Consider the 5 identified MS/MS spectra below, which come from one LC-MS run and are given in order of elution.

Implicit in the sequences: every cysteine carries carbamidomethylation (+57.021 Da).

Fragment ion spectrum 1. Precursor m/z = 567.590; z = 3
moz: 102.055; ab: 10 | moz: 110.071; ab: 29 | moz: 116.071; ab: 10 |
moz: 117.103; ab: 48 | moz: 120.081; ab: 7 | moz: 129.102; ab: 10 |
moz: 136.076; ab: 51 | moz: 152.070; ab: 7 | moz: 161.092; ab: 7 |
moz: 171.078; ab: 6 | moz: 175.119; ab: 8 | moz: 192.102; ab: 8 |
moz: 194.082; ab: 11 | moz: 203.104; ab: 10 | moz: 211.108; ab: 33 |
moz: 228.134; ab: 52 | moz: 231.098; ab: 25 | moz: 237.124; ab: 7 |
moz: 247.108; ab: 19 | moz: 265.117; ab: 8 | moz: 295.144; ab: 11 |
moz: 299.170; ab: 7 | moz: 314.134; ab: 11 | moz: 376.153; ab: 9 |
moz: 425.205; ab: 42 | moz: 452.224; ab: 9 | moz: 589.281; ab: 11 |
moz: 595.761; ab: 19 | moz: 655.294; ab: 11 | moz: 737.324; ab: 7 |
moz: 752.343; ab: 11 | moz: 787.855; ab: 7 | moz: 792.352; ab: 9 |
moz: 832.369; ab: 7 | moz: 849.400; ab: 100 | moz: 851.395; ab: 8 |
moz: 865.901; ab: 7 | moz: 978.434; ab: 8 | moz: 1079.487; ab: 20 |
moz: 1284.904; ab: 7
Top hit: VQYTETEPYHNYR selected as M+1
Probability correct: 90%
Other candidates: none found
Explained peaks:
moz: 102.055; ab: 10; ion: Imm-E | moz: 110.071; ab: 29; ion: Imm-H | moz: 116.071; ab: 10; ion: unassigned |
moz: 117.103; ab: 48; ion: unassigned | moz: 120.081; ab: 7; ion: unassigned | moz: 129.102; ab: 10; ion: unassigned |
moz: 136.076; ab: 51; ion: Imm-Y | moz: 152.070; ab: 7; ion: unassigned | moz: 161.092; ab: 7; ion: unassigned |
moz: 171.078; ab: 6; ion: unassigned | moz: 175.119; ab: 8; ion: y1+ | moz: 192.102; ab: 8; ion: unassigned |
moz: 194.082; ab: 11; ion: unassigned | moz: 203.104; ab: 10; ion: TE-CO internal | moz: 211.108; ab: 33; ion: b2-NH3+ |
moz: 228.134; ab: 52; ion: b2+ | moz: 231.098; ab: 25; ion: TE internal | moz: 237.124; ab: 7; ion: YT-CO internal |
moz: 247.108; ab: 19; ion: YT-H2O internal | moz: 265.117; ab: 8; ion: YT internal | moz: 295.144; ab: 11; ion: y4++ |
moz: 299.170; ab: 7; ion: unassigned | moz: 314.134; ab: 11; ion: unassigned | moz: 376.153; ab: 9; ion: unassigned |
moz: 425.205; ab: 42; ion: y6++ | moz: 452.224; ab: 9; ion: y3+ | moz: 589.281; ab: 11; ion: y4+ |
moz: 595.761; ab: 19; ion: y9-H2O++ | moz: 655.294; ab: 11; ion: y10++ | moz: 737.324; ab: 7; ion: unassigned |
moz: 752.343; ab: 11; ion: y5+ | moz: 787.855; ab: 7; ion: unassigned | moz: 792.352; ab: 9; ion: y12-NH3++ |
moz: 832.369; ab: 7; ion: y6-NH3+ | moz: 849.400; ab: 100; ion: y6+ | moz: 851.395; ab: 8; ion: unassigned |
moz: 865.901; ab: 7; ion: unassigned | moz: 978.434; ab: 8; ion: y7+ | moz: 1079.487; ab: 20; ion: y8+ |
moz: 1284.904; ab: 7; ion: unassigned

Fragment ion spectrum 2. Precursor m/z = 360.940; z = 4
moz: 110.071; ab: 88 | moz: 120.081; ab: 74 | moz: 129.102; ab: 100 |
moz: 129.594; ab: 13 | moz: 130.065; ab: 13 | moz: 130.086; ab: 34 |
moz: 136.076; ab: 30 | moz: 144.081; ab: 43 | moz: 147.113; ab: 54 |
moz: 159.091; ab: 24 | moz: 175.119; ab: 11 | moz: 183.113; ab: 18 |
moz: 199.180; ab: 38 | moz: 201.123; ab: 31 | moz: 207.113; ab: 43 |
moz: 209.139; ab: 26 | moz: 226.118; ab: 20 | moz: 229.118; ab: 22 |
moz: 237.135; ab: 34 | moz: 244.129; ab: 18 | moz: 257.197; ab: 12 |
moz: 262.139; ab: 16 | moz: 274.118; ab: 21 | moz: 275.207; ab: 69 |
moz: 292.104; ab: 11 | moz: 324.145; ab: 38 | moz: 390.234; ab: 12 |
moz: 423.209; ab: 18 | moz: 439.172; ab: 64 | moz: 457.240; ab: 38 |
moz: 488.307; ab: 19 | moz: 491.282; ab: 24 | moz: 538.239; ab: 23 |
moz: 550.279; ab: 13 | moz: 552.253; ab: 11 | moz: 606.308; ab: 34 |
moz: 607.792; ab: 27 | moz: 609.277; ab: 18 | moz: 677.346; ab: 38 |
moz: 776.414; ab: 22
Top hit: ILDWHVAN[Deamidated]TDKK
Probability correct: 90%
Other candidates: none found
Explained peaks:
moz: 110.071; ab: 88; ion: Imm-H | moz: 120.081; ab: 74; ion: unassigned | moz: 129.102; ab: 100; ion: y1-H2O+ |
moz: 129.594; ab: 13; ion: y2-NH3++ | moz: 130.065; ab: 13; ion: unassigned | moz: 130.086; ab: 34; ion: y1-NH3+ |
moz: 136.076; ab: 30; ion: unassigned | moz: 144.081; ab: 43; ion: unassigned | moz: 147.113; ab: 54; ion: y1+ |
moz: 159.091; ab: 24; ion: Imm-W | moz: 175.119; ab: 11; ion: unassigned | moz: 183.113; ab: 18; ion: unassigned |
moz: 199.180; ab: 38; ion: a2+ | moz: 201.123; ab: 31; ion: LD-CO internal | moz: 207.113; ab: 43; ion: unassigned |
moz: 209.139; ab: 26; ion: HV-CO internal | moz: 226.118; ab: 20; ion: unassigned | moz: 229.118; ab: 22; ion: LD internal |
moz: 237.135; ab: 34; ion: HV internal | moz: 244.129; ab: 18; ion: DK internal | moz: 257.197; ab: 12; ion: y2-H2O+ |
moz: 262.139; ab: 16; ion: unassigned | moz: 274.118; ab: 21; ion: unassigned | moz: 275.207; ab: 69; ion: y2+ |
moz: 292.104; ab: 11; ion: unassigned | moz: 324.145; ab: 38; ion: WH internal | moz: 390.234; ab: 12; ion: y3+ |
moz: 423.209; ab: 18; ion: unassigned | moz: 439.172; ab: 64; ion: DWH internal | moz: 457.240; ab: 38; ion: y8++ |
moz: 488.307; ab: 19; ion: unassigned | moz: 491.282; ab: 24; ion: y4+ | moz: 538.239; ab: 23; ion: DWHV internal |
moz: 550.279; ab: 13; ion: y9++ | moz: 552.253; ab: 11; ion: LDWH internal | moz: 606.308; ab: 34; ion: y5+ |
moz: 607.792; ab: 27; ion: y10++ | moz: 609.277; ab: 18; ion: unassigned | moz: 677.346; ab: 38; ion: y6+ |
moz: 776.414; ab: 22; ion: y7+

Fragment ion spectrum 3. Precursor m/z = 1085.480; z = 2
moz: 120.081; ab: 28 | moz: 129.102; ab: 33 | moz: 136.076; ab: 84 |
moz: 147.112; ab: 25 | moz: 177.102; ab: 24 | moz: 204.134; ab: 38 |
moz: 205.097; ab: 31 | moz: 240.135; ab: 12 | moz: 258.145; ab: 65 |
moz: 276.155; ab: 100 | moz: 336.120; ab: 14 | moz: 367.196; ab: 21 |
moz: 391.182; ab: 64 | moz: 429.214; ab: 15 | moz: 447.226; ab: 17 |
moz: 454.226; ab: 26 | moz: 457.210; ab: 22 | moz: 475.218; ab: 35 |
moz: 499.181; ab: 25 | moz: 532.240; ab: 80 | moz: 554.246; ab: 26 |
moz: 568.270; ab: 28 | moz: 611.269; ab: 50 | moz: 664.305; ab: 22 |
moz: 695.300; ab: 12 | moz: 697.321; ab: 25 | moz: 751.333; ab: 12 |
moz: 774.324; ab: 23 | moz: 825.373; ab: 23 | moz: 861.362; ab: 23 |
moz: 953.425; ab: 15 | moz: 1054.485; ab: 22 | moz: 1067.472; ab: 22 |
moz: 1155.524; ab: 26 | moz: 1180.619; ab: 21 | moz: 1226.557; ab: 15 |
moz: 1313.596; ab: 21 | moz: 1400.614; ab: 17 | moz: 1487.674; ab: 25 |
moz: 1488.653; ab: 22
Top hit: GFLGSGYSSSATTQQENSYGK selected as M+1
Probability correct: 90%
Other candidates: none found
Explained peaks:
moz: 120.081; ab: 28; ion: Imm-F | moz: 129.102; ab: 33; ion: y1-H2O+ | moz: 136.076; ab: 84; ion: Imm-Y |
moz: 147.112; ab: 25; ion: y1+ | moz: 177.102; ab: 24; ion: a2+ | moz: 204.134; ab: 38; ion: y2+ |
moz: 205.097; ab: 31; ion: b2+ | moz: 240.135; ab: 12; ion: LGS-H2O internal | moz: 258.145; ab: 65; ion: LGS internal |
moz: 276.155; ab: 100; ion: unassigned | moz: 336.120; ab: 14; ion: unassigned | moz: 367.196; ab: 21; ion: y3+ |
moz: 391.182; ab: 64; ion: unassigned | moz: 429.214; ab: 15; ion: unassigned | moz: 447.226; ab: 17; ion: unassigned |
moz: 454.226; ab: 26; ion: y4+ | moz: 457.210; ab: 22; ion: unassigned | moz: 475.218; ab: 35; ion: unassigned |
moz: 499.181; ab: 25; ion: unassigned | moz: 532.240; ab: 80; ion: unassigned | moz: 554.246; ab: 26; ion: unassigned |
moz: 568.270; ab: 28; ion: y5+ | moz: 611.269; ab: 50; ion: unassigned | moz: 664.305; ab: 22; ion: b7-H2O+ |
moz: 695.300; ab: 12; ion: unassigned | moz: 697.321; ab: 25; ion: y6+ | moz: 751.333; ab: 12; ion: b8-H2O+ |
moz: 774.324; ab: 23; ion: unassigned | moz: 825.373; ab: 23; ion: y7+ | moz: 861.362; ab: 23; ion: unassigned |
moz: 953.425; ab: 15; ion: y8+ | moz: 1054.485; ab: 22; ion: y9+ | moz: 1067.472; ab: 22; ion: unassigned |
moz: 1155.524; ab: 26; ion: y10+ | moz: 1180.619; ab: 21; ion: unassigned | moz: 1226.557; ab: 15; ion: y11+ |
moz: 1313.596; ab: 21; ion: y12+ | moz: 1400.614; ab: 17; ion: y13+ | moz: 1487.674; ab: 25; ion: y14+ |
moz: 1488.653; ab: 22; ion: unassigned

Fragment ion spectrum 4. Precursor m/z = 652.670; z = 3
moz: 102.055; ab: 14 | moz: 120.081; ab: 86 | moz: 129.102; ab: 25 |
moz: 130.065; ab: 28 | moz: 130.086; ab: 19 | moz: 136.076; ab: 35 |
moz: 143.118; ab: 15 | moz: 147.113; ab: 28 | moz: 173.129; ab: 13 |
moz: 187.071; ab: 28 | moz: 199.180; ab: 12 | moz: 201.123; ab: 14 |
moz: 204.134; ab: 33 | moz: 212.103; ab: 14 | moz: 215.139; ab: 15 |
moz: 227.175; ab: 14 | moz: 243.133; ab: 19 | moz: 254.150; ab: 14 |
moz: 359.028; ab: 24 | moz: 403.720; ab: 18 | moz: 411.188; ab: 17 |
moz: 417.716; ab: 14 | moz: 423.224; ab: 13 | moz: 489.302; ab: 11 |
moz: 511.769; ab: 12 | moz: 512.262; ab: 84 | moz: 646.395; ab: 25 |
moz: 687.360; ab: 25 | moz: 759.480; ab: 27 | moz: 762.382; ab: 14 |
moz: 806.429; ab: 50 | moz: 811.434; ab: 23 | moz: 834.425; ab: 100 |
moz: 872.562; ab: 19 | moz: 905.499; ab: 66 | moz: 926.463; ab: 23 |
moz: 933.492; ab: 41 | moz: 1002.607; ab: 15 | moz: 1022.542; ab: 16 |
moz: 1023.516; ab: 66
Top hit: YVRPGGGFVPN[Deamidated]FQLFEK
Probability correct: 85%
Other candidates: none found
Explained peaks:
moz: 102.055; ab: 14; ion: Imm-E | moz: 120.081; ab: 86; ion: Imm-F | moz: 129.102; ab: 25; ion: y1-H2O+ |
moz: 130.065; ab: 28; ion: unassigned | moz: 130.086; ab: 19; ion: y1-NH3+ | moz: 136.076; ab: 35; ion: Imm-Y |
moz: 143.118; ab: 15; ion: unassigned | moz: 147.113; ab: 28; ion: y1+ | moz: 173.129; ab: 13; ion: unassigned |
moz: 187.071; ab: 28; ion: unassigned | moz: 199.180; ab: 12; ion: unassigned | moz: 201.123; ab: 14; ion: unassigned |
moz: 204.134; ab: 33; ion: unassigned | moz: 212.103; ab: 14; ion: PGG internal | moz: 215.139; ab: 15; ion: unassigned |
moz: 227.175; ab: 14; ion: unassigned | moz: 243.133; ab: 19; ion: unassigned | moz: 254.150; ab: 14; ion: unassigned |
moz: 359.028; ab: 24; ion: unassigned | moz: 403.720; ab: 18; ion: unassigned | moz: 411.188; ab: 17; ion: unassigned |
moz: 417.716; ab: 14; ion: b8++ | moz: 423.224; ab: 13; ion: y3+ | moz: 489.302; ab: 11; ion: unassigned |
moz: 511.769; ab: 12; ion: unassigned | moz: 512.262; ab: 84; ion: y8++ | moz: 646.395; ab: 25; ion: unassigned |
moz: 687.360; ab: 25; ion: b7+ | moz: 759.480; ab: 27; ion: unassigned | moz: 762.382; ab: 14; ion: unassigned |
moz: 806.429; ab: 50; ion: a8+ | moz: 811.434; ab: 23; ion: y6+ | moz: 834.425; ab: 100; ion: b8+ |
moz: 872.562; ab: 19; ion: unassigned | moz: 905.499; ab: 66; ion: a9+ | moz: 926.463; ab: 23; ion: y7+ |
moz: 933.492; ab: 41; ion: b9+ | moz: 1002.607; ab: 15; ion: unassigned | moz: 1022.542; ab: 16; ion: unassigned |
moz: 1023.516; ab: 66; ion: y8+

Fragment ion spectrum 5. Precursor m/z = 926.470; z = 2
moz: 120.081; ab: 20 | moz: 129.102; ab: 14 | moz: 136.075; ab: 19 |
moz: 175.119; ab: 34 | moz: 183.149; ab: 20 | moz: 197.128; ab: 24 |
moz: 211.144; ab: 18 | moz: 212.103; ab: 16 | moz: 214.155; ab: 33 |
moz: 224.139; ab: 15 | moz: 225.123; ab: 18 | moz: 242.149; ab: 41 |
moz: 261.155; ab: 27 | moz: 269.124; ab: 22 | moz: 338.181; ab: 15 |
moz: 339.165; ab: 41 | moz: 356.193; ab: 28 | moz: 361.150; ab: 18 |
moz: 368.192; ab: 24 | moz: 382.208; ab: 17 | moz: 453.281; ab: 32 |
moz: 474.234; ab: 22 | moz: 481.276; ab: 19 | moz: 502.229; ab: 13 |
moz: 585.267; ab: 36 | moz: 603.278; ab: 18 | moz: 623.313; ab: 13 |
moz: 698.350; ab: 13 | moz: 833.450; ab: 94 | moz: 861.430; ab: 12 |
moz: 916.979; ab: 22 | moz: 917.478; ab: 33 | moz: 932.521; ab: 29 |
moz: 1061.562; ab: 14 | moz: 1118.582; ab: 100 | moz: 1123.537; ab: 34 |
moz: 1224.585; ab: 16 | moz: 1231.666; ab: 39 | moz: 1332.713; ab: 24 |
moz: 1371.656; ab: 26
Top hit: QLNYTIGEVPISFVDR selected as M+1
Probability correct: 90%
Other candidates: none found
Explained peaks:
moz: 120.081; ab: 20; ion: Imm-F | moz: 129.102; ab: 14; ion: unassigned | moz: 136.075; ab: 19; ion: Imm-Y |
moz: 175.119; ab: 34; ion: y1+ | moz: 183.149; ab: 20; ion: PI-CO internal | moz: 197.128; ab: 24; ion: VP internal |
moz: 211.144; ab: 18; ion: PI internal | moz: 212.103; ab: 16; ion: unassigned | moz: 214.155; ab: 33; ion: a2+ |
moz: 224.139; ab: 15; ion: b2-H2O+ | moz: 225.123; ab: 18; ion: b2-NH3+ | moz: 242.149; ab: 41; ion: b2+ |
moz: 261.155; ab: 27; ion: unassigned | moz: 269.124; ab: 22; ion: unassigned | moz: 338.181; ab: 15; ion: b3-H2O+ |
moz: 339.165; ab: 41; ion: b3-NH3+ | moz: 356.193; ab: 28; ion: b3+ | moz: 361.150; ab: 18; ion: unassigned |
moz: 368.192; ab: 24; ion: unassigned | moz: 382.208; ab: 17; ion: unassigned | moz: 453.281; ab: 32; ion: unassigned |
moz: 474.234; ab: 22; ion: unassigned | moz: 481.276; ab: 19; ion: unassigned | moz: 502.229; ab: 13; ion: b4-NH3+ |
moz: 585.267; ab: 36; ion: unassigned | moz: 603.278; ab: 18; ion: b5-NH3+ | moz: 623.313; ab: 13; ion: y5+ |
moz: 698.350; ab: 13; ion: unassigned | moz: 833.450; ab: 94; ion: y7+ | moz: 861.430; ab: 12; ion: unassigned |
moz: 916.979; ab: 22; ion: precursor-H2O++ | moz: 917.478; ab: 33; ion: precursor-NH3++ | moz: 932.521; ab: 29; ion: y8+ |
moz: 1061.562; ab: 14; ion: y9+ | moz: 1118.582; ab: 100; ion: y10+ | moz: 1123.537; ab: 34; ion: unassigned |
moz: 1224.585; ab: 16; ion: unassigned | moz: 1231.666; ab: 39; ion: y11+ | moz: 1332.713; ab: 24; ion: y12+ |
moz: 1371.656; ab: 26; ion: unassigned

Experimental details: Sample source (organism): Homo sapiens. Proteome characterization of organ-confined prostate tumors and adjacent non-malignant prostate tissue from formalin-fixed paraffin-embedded radical prostatectomy specimens, quantified against a Super-SILAC spike-in standard. This part holds six samples, each fractionated into six strong anion exchange fractions. Sample conditions: material: prostate tissue, FFPE radical prostatectomy; method: Super-SILAC spike-in standard, Q Exactive; extract: whole cell protein extract, FASP digest, SAX fractionation. The enzyme used for digestion was trypsin. Peptides were fragmented with HCD.